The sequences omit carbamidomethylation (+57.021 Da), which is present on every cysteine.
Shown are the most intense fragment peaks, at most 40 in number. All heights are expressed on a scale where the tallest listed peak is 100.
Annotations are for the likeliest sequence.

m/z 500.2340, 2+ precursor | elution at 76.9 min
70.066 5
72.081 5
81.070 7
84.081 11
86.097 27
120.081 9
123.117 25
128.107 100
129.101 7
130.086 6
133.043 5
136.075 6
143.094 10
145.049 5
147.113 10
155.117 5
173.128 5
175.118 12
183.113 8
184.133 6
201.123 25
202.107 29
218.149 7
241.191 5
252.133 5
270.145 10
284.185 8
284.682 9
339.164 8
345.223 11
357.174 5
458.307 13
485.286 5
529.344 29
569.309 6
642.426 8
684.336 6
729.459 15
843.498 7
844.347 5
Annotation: 147.113 y1, 218.149 y2, 569.309 y5, 684.336 y6, 129.101 y1-18, 130.086 y1-17, 201.123 y2-17, 128.107 a1, 84.081 imm. K-17, 86.097 imm. L/I, 120.081 imm. F, 133.043 imm. C(cam)
Likeliest peptide: (ac)-ICDFGFAK, very likely
PTMs: acetylation on the N-terminus; Chemical formula: C46H66N10O13S; Backbone bonds with an ion: 4 of 7; Observed mass: 998.453 Da

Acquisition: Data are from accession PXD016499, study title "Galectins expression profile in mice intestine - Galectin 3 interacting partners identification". Sampled organism(s): Mus musculus. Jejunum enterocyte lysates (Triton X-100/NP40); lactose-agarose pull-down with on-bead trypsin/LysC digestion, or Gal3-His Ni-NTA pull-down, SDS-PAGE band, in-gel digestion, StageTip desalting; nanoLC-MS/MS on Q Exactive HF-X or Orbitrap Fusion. The sample: strain: C57BL/6; material: jejunum enterocytes. Digestion: trypsin. Frag. method: HCD.